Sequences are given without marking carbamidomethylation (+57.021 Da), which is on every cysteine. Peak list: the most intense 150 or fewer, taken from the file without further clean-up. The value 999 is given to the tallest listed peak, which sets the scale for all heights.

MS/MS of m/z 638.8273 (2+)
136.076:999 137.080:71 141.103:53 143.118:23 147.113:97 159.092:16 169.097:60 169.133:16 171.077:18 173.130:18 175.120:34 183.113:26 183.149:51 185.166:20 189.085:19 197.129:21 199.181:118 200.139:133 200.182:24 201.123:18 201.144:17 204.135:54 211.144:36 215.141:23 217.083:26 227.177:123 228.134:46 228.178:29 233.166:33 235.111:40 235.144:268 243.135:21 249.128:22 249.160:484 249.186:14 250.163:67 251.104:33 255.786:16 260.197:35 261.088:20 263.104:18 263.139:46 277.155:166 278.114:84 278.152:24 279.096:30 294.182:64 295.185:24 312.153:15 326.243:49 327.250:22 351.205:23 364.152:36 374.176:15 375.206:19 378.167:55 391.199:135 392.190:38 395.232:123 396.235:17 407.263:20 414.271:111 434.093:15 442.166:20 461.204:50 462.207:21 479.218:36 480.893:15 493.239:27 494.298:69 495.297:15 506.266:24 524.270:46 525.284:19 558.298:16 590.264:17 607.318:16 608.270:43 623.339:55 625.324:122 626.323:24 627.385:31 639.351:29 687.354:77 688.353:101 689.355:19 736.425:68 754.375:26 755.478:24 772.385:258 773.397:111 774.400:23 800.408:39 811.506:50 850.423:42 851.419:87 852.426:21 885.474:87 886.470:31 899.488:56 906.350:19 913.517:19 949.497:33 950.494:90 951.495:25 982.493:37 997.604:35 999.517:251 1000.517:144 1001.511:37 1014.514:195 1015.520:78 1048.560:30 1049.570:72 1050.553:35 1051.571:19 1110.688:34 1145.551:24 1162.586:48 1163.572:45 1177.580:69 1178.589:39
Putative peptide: VYDYLESFIK
Certainty: 99%
Runners-up: none found
Mods: none; Elemental formula: C62H89N11O18; Precursor mass error: +1.1 ppm; Intensity explained: 30%; Bond coverage: 9 of 9; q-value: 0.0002; Neutral mass: 1275.640 Da
Peak assignments: 136.076 = Y immonium, 235.144 = a2, 1014.514 = y8, 147.113 = y1, 1015.520 = y8 iso1, 137.080 = Y immonium iso1, 494.298 = y4, 1177.580 = y9, 736.425 = y6, 899.488 = y7, 378.167 = b3, 623.339 = y5, 263.139 = b2, 1178.589 = y9 iso1, 364.152 = int. ESF, 260.197 = y2, 407.263 = y3, 495.297 = y4 iso1
Likely co-fragmented peptide: LLVVYPWTQR [z=2] - 175.120 = y1, 227.177 = b2, 326.243 = b3, 687.354 = y5, 850.423 = y6, 1048.560 = y8

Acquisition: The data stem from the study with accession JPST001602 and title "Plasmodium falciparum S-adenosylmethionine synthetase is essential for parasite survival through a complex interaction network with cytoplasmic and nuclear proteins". The sample: organism: Plasmodium falciparum; strain: NF54; extract: streptavidin pull-down of biotinylated proteins; method: nanoLC-MS/MS Orbitrap Exploris 480 DDA positive mode. Proteolytic enzyme: trypsin. Fragmentation by HCD.